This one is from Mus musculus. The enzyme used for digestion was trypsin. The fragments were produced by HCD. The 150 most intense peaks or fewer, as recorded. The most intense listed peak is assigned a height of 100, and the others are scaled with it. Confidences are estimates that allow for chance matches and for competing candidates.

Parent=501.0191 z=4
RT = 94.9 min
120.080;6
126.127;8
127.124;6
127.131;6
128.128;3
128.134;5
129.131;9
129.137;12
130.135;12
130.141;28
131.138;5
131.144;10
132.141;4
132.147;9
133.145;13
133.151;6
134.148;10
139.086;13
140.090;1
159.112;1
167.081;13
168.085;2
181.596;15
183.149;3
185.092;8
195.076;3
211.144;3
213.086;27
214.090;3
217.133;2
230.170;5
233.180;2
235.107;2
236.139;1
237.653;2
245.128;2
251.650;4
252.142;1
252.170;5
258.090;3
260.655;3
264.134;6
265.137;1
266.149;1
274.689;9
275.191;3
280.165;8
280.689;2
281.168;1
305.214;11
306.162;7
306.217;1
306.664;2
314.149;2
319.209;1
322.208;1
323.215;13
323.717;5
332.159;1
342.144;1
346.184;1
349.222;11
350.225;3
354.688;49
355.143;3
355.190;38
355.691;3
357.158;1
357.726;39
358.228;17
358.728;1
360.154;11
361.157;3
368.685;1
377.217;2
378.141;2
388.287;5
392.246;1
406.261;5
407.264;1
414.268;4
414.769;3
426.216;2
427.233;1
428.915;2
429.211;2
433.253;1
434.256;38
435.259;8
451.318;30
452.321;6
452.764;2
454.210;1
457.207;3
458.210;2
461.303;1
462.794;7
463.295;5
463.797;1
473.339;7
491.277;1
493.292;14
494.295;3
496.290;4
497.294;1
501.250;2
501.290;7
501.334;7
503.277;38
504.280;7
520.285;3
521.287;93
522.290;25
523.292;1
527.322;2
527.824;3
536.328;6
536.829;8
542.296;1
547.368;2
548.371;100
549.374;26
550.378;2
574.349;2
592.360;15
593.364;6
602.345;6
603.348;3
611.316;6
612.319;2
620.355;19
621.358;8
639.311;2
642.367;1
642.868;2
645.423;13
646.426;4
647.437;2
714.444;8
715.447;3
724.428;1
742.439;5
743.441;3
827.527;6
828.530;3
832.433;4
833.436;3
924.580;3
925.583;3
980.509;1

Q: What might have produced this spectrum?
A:
1. (+304.21)-ESVPDFPLS(+79.97)PPK(+304.21) - almost certain

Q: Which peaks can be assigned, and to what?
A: 451.318 = y1, 548.371 = y2, 274.689 = y2^2, 645.423 = y3, 323.215 = y3^2, 346.184 = y9^4, 434.256 = b1, 521.287 = b2, 620.355 = b3, 832.433 = b5, 714.444 = y4-H3PO4, 357.726 = y4-H3PO4^2, 827.527 = y5-H3PO4, 414.268 = y5-H3PO4^2, 924.580 = y6-H3PO4, 462.794 = y6-H3PO4^2, 536.328 = y7-H3PO4^2, 642.367 = y9-H3PO4^2, 503.277 = b2-H2O, 602.345 = b3-H2O, 406.261 = a1, 493.292 = a2, 592.360 = a3, 183.149 = int PL-CO, 185.092 = int PD-CO, 211.144 = int PL, 213.086 = int PD, 217.133 = int FP-CO, 245.128 = int FP, 360.154 = int PDF, 378.141 = int PLS(+79.97), 457.207 = int PDFP, 120.080 = imm F, 305.214 = whole tag, 126.127 = tag reporter, 127.124 = tag reporter, 127.131 = tag reporter, 128.128 = tag reporter, 128.134 = tag reporter, 129.131 = tag reporter, 129.137 = tag reporter, 130.135 = tag reporter, 130.141 = tag reporter, 131.138 = tag reporter, 131.144 = tag reporter, 132.141 = tag reporter, 132.147 = tag reporter, 133.145 = tag reporter, 133.151 = tag reporter, 134.148 = tag reporter, 214.090 = int PD M+1, 275.191 = y2^2 M+1, 306.217 = whole tag M+1, 323.717 = y3^2 M+1, 358.228 = y4-H3PO4^2 M+1, 358.728 = y4-H3PO4^2 M+2, 361.157 = int PDF M+1, 407.264 = a1 M+1, 414.769 = y5-H3PO4^2 M+1, 435.259 = b1 M+1, 452.321 = y1 M+1, 458.210 = int PDFP M+1, 463.295 = y6-H3PO4^2 M+1, 463.797 = y6-H3PO4^2 M+2, 494.295 = a2 M+1, 504.280 = b2-H2O M+1, 522.290 = b2 M+1, 523.292 = b2 M+2, 549.374 = y2 M+1, 550.378 = y2 M+2, 593.364 = a3 M+1, 603.348 = b3-H2O M+1, 621.358 = b3 M+1, 646.426 = y3 M+1, 715.447 = y4-H3PO4 M+1, 828.530 = y5-H3PO4 M+1, 833.436 = b5 M+1, 925.583 = y6-H3PO4 M+1